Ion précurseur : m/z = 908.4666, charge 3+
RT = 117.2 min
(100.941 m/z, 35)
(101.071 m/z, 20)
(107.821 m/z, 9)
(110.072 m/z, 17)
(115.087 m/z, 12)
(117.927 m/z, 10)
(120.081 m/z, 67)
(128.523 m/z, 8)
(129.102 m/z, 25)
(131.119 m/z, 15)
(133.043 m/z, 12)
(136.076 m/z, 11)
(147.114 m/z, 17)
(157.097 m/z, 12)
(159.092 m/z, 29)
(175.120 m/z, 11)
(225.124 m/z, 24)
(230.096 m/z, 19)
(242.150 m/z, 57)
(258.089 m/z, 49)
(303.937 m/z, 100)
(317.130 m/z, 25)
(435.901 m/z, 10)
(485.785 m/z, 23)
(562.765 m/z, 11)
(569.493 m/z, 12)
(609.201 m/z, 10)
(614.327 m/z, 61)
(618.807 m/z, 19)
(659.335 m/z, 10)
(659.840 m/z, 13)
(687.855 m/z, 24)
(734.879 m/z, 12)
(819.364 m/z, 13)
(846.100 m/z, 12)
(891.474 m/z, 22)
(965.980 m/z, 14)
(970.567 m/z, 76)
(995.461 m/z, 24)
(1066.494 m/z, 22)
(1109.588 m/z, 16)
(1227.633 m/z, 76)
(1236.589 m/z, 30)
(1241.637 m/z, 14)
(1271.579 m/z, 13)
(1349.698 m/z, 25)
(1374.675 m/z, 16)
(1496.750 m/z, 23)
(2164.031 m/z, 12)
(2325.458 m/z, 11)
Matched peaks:
101.07: imm. Q
110.07: imm. H
120.08: imm. F
129.10: y1-18
133.04: imm. C(cam)
147.11: y1
159.09: imm. W
225.12: b2-17
230.10: internal PC[Carbamidomethyl]-28
242.15: b2
258.09: internal PC[Carbamidomethyl]
485.79: y10^2
614.33: y12^2
618.81: b11^2
687.86: y13^2
970.57: y10
995.46: b8
1066.49: b9
1227.63: y12
1236.59: b11
1241.64: y23^2
1349.70: b12
1496.75: b13
Top hit: IQWVDDTHAIGIFPC[Carbamidomethyl]PASALEALAK
Estimated probability: 90%
Next best: nothing close
Explained intensity: 62%
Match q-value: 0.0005
Precursor neutral mass: 2722.378 Da
Order not shown by the fragments: I1-Q2, W3-H8, I10-G11, P14-C15, P16-A24

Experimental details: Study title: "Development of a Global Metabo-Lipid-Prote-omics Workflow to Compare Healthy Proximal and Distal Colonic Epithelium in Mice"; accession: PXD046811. Taxon: Mus musculus. The sample was digested using trypsin. For these measurements the instrument was Q Exactive HF-X and fragmentation was done by HCD.